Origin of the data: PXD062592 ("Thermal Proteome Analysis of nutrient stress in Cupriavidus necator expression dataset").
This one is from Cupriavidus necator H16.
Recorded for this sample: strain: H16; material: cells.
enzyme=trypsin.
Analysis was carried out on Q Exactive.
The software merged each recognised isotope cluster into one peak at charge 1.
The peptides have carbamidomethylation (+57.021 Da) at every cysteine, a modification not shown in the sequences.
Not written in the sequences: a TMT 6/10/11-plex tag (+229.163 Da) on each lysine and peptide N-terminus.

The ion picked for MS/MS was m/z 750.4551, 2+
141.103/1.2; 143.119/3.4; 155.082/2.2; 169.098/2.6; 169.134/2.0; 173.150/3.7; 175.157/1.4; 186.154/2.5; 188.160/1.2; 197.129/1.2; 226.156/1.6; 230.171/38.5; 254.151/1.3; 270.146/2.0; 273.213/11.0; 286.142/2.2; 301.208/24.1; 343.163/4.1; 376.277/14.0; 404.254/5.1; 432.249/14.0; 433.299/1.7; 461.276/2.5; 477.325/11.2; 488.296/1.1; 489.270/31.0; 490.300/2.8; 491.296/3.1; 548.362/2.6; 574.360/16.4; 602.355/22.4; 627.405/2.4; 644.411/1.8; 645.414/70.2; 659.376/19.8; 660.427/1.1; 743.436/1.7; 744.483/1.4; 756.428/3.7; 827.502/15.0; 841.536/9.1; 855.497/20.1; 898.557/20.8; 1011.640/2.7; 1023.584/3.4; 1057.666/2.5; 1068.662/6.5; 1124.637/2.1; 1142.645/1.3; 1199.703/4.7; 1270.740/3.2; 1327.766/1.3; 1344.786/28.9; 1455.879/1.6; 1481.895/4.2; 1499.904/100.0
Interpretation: AMGIGPVPATK - 0.99
Mods: only the fixed ones | Elemental formula: C62[13C]8H120N14[15N]2O17S | Monoisotopic mass: 1498.8947 Da | Bond coverage: 10 of 10 | Source protein: Beta-ketothiolase BktB (bktB, Q0KBP1)
Interpreted peaks:
- 141.103: internal-PA-CO
- 155.082: internal-GP
- 169.098: internal-PA
- 169.134: internal-PV-CO
- 197.129: internal-PV
- 230.171: intact tag
- 254.151: internal-GPV
- 270.146: internal-PAT
- 273.213: a1
- 301.208: b1
- 376.277: y1
- 404.254: a2
- 432.249: b2
- 461.276: a3
- 477.325: y2
- 489.270: b3
- 548.362: y3
- 574.360: a4
- 602.355: b4
- 627.405: y4-H2O
- 645.414: y4
- 659.376: b5
- 744.483: y5
- 756.428: b6
- 827.502: a7
- 841.536: y6
- 855.497: b7
- 898.557: y7
- 1011.640: y8
- 1023.584: b9
- 1068.662: y9
- 1124.637: b10
- 1199.703: y10
- 1499.904: prec